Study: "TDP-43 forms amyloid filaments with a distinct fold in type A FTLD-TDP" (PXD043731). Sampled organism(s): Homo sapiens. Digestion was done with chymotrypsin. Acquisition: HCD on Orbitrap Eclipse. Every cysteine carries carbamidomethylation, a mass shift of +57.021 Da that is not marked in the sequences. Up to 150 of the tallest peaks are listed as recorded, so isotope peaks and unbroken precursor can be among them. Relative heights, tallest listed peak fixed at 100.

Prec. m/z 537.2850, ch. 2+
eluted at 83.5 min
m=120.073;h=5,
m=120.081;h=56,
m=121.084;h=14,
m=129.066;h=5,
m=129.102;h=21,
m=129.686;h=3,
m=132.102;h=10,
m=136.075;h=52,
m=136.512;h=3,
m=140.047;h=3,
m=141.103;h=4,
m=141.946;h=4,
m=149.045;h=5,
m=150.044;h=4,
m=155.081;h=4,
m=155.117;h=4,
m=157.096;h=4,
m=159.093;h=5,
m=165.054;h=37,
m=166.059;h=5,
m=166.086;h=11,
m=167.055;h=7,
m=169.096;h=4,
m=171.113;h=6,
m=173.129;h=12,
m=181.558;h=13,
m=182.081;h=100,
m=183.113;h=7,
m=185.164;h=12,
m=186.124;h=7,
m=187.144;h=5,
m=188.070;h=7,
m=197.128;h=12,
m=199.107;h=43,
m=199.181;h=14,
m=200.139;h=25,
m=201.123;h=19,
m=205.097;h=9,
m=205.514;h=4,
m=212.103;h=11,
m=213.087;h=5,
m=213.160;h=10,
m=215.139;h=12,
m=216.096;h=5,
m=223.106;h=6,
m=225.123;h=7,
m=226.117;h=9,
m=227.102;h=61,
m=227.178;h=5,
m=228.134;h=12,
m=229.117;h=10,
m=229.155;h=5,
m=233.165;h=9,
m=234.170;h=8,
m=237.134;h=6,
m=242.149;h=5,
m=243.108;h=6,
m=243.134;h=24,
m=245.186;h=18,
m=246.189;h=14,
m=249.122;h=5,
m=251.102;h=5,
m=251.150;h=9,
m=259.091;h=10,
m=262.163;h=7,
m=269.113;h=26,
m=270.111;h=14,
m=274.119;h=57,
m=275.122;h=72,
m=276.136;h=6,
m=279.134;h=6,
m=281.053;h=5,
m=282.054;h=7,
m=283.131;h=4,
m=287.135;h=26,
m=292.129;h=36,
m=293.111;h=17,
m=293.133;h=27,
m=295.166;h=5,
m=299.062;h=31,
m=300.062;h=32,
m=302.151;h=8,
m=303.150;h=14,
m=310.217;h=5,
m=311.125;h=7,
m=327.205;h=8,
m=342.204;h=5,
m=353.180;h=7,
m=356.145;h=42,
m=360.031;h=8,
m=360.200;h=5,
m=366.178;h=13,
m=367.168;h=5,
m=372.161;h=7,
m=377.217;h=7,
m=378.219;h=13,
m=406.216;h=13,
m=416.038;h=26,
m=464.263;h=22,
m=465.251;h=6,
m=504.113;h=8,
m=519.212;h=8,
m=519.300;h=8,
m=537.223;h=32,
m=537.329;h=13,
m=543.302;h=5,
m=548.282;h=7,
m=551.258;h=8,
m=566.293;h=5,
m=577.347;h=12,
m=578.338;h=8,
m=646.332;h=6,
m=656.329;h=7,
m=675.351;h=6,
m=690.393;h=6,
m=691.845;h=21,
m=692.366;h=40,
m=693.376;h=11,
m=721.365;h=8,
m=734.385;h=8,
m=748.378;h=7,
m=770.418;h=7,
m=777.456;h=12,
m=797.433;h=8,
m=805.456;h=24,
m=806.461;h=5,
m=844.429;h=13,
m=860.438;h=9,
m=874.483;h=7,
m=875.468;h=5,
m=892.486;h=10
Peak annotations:
136.08,imm Y
182.08,y1
200.14,a2
228.13,b2
251.10,y2-H2O
269.11,y2
327.21,b3
342.20,internal LDL
366.18,internal HLD
464.26,b4
577.35,b5
675.35,b6-NH3
692.37,b6
805.46,b7
806.46,b7 M+1
874.48,b8-H2O
875.47,b8-NH3
892.49,b8
Hits:
1. NLVHLDLSY | almost certain
Mods: none | Calculated mass: 1072.5553 Da | Mass error: +0.1 ppm | Explained intensity: 21% | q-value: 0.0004 | Precursor neutral mass: 1072.555 Da | Order not shown by the fragments: N1-L2